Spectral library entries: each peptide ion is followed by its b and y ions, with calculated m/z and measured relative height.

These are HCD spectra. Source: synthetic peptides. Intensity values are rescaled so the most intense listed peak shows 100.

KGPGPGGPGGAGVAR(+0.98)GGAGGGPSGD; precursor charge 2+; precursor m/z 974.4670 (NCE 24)
add_peak(186.124, 4) b2
add_peak(340.198, 9) b4
add_peak(375.151, 62) y4
add_peak(432.173, 43) y5
add_peak(489.194, 30) y6
add_peak(494.272, 6) b6
add_peak(546.215, 78) y7
add_peak(551.294, 13) b7
add_peak(617.253, 20) y8
add_peak(648.346, 2) b8
add_peak(674.274, 25) y9
add_peak(701.863, 3) b18++
add_peak(705.368, 6) b9
add_peak(730.374, 4) b19++
add_peak(731.295, 100) y10
add_peak(758.884, 6) b20++
add_peak(762.389, 8) b10
add_peak(787.395, 17) b21++
add_peak(833.426, 25) b11
add_peak(835.922, 4) b22++
add_peak(879.438, 42) b23++
add_peak(881.909, 7) y23++
add_peak(888.381, 22) y11
add_peak(890.448, 11) b12
add_peak(907.948, 31) b24++
add_peak(959.418, 37) y12
add_peak(989.516, 54) b13
add_peak(1058.486, 2) y13
add_peak(1060.553, 44) b14
add_peak(1115.508, 14) y14
add_peak(1186.545, 3) y15
add_peak(1217.639, 59) b15
add_peak(1243.566, 4) y16
add_peak(1274.660, 14) b16
add_peak(1331.682, 11) b17
add_peak(1397.640, 7) y18
add_peak(1402.719, 37) b18
add_peak(1454.662, 3) y19
add_peak(1459.740, 14) b19
add_peak(1516.761, 17) b20
add_peak(1573.783, 20) b21
add_peak(1608.736, 3) y21

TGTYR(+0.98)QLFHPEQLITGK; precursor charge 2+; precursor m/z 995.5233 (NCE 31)
add_peak(147.113, 4) y1
add_peak(204.134, 25) y2
add_peak(260.124, 13) b3
add_peak(305.182, 91) y3
add_peak(418.266, 19) y4
add_peak(423.187, 6) b4
add_peak(531.350, 7) y5
add_peak(705.891, 8) y12++
add_peak(730.352, 4) b12++
add_peak(885.504, 100) y8
add_peak(1022.563, 48) y9
add_peak(1105.542, 18) b9
add_peak(1169.631, 42) y10
add_peak(1282.715, 24) y11
add_peak(1410.774, 36) y12
add_peak(1685.865, 7) b14

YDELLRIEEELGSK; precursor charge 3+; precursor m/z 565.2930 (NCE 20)
add_peak(279.098, 35) b2
add_peak(291.166, 1) y3
add_peak(395.708, 5) b6++
add_peak(404.250, 2) y4
add_peak(408.140, 9) b3
add_peak(452.250, 1) b7++
add_peak(452.735, 2) y8++
add_peak(516.772, 5) b8++
add_peak(521.224, 5) b4
add_peak(530.785, 14) y9++
add_peak(533.293, 1) y5
add_peak(581.293, 1) b9++
add_peak(587.327, 30) y10++
add_peak(634.308, 2) b5
add_peak(643.869, 28) y11++
add_peak(645.814, 1) b10++
add_peak(662.336, 5) y6
add_peak(708.391, 100) y12++
add_peak(765.904, 53) y13++
add_peak(790.409, 1) b6
add_peak(791.378, 3) y7
add_peak(904.462, 3) y8

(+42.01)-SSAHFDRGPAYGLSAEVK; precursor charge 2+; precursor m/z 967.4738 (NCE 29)
add_peak(147.113, 5) y1
add_peak(246.181, 18) y2
add_peak(375.224, 3) y3
add_peak(425.178, 8) b4
add_peak(446.261, 3) y4
add_peak(533.293, 5) y5
add_peak(644.789, 16) b12++
add_peak(687.273, 7) b6
add_peak(701.331, 26) b13++
add_peak(703.398, 3) y7
add_peak(744.847, 29) b14++
add_peak(780.365, 18) b15++
add_peak(823.918, 10) y15++
add_peak(844.887, 100) b16++
add_peak(866.462, 3) y8
add_peak(894.421, 32) b17++
add_peak(1068.486, 4) b10
add_peak(1231.549, 9) b11
add_peak(1247.674, 13) y12
add_peak(1401.655, 13) b13
add_peak(1559.724, 5) b15
add_peak(1688.766, 9) b16

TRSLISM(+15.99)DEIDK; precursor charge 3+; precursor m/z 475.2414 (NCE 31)
add_peak(147.113, 10) y1
add_peak(258.156, 3) b2
add_peak(262.140, 18) y2
add_peak(329.698, 4) b6++
add_peak(345.188, 11) b3
add_peak(375.224, 12) y3
add_peak(383.668, 2) y6++
add_peak(427.184, 8) y7++
add_peak(458.272, 100) b4
add_peak(504.266, 9) y4
add_peak(571.356, 41) b5
add_peak(619.293, 32) y5
add_peak(658.388, 9) b6
add_peak(766.329, 10) y6
add_peak(853.361, 24) y7
add_peak(1049.493, 1) b9

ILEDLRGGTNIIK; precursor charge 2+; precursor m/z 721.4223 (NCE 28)
add_peak(147.113, 46) y1
add_peak(227.175, 19) b2
add_peak(260.197, 40) y2
add_peak(356.218, 2) b3
add_peak(373.281, 2) y3
add_peak(471.245, 8) b4
add_peak(486.303, 54) y9++
add_peak(487.324, 4) y4
add_peak(535.285, 52) b10++
add_peak(543.817, 13) y10++
add_peak(591.828, 36) b11++
add_peak(608.338, 13) y11++
add_peak(648.370, 4) b12++
add_peak(664.880, 24) y12++
add_peak(702.414, 7) y7
add_peak(740.430, 7) b6
add_peak(854.473, 1) b8
add_peak(858.516, 4) y8
add_peak(955.521, 5) b9
add_peak(971.600, 12) y9
add_peak(1069.564, 80) b10
add_peak(1086.627, 6) y10
add_peak(1182.648, 100) b11
add_peak(1215.669, 19) y11
add_peak(1295.732, 64) b12
add_peak(1328.753, 1) y12

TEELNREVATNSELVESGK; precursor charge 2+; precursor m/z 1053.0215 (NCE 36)
add_peak(147.113, 25) y1
add_peak(204.134, 54) y2
add_peak(231.098, 20) b2
add_peak(291.166, 100) y3
add_peak(360.140, 20) b3
add_peak(420.209, 58) y4
add_peak(519.277, 43) y5
add_peak(632.361, 21) y6
add_peak(672.823, 22) b12++
add_peak(737.344, 5) b13++
add_peak(743.368, 12) b6
add_peak(848.436, 5) y8
add_peak(872.411, 21) b7
add_peak(971.479, 45) b8
add_peak(1042.516, 39) b9
add_peak(1134.564, 6) y11
add_peak(1143.564, 23) b10
add_peak(1257.607, 20) b11
add_peak(1473.682, 57) b13
add_peak(1586.766, 17) b14
add_peak(1685.834, 12) b15